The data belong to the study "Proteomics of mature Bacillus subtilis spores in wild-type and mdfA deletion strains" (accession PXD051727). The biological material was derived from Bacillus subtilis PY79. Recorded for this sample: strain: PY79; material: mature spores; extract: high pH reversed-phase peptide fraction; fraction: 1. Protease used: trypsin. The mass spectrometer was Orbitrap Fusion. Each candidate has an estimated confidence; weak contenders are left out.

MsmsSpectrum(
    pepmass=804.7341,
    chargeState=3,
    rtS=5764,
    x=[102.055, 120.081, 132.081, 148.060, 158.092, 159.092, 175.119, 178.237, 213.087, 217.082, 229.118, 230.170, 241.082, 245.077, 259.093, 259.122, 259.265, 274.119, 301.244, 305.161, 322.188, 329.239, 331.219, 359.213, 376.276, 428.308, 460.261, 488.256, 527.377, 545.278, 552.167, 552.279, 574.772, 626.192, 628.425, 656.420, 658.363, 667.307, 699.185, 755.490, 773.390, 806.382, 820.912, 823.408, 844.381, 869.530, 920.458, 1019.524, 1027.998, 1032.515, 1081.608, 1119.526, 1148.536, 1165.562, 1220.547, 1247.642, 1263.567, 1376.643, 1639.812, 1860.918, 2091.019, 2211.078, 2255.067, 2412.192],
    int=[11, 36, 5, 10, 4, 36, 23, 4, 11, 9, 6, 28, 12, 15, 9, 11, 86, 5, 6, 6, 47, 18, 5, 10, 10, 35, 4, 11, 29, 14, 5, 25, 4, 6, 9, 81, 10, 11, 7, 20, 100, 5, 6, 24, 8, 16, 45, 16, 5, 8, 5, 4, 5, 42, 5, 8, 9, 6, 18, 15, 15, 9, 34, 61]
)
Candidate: [+229.1629]-EEGLDFVLDNLDRDTEFR - 0.99
Formula: C102[13C]4H163N26[15N]O37
Monoisotopic mass: 2411.1808 Da
Matched intensity: 54%
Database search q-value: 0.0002
Protein match: Spore germination protein KC (gerKC, P49941)
Measured neutral mass: 2411.180 Da
Residues whose order the peaks leave open: L8-D9, N10-D12, T15-E16
Ions assigned: 102.055 is immonium E, 120.081 is immonium F, 158.092 is y1-NH3, 175.119 is y1, 217.082 is internal-DT, 229.118 is internal-LD, 230.170 is cleaved tag, 305.161 is y2-NH3, 322.188 is y2, 331.219 is a1, 359.213 is b1, 460.261 is a2, 488.256 is b2, 545.278 is b3, 552.279 is y4, 574.772 is y9-NH3++, 658.363 is b4, 667.307 is y5, 773.390 is b5, 806.382 is y6-NH3, 823.408 is y6, 920.458 is b6, 1019.524 is b7, 1148.536 is y9-NH3, 1165.562 is y9, 1247.642 is b9, 1263.567 is y10-NH3, 1376.643 is y11-NH3, 1639.812 is y13, 1860.918 is b14, 2091.019 is b16, 2412.192 is prec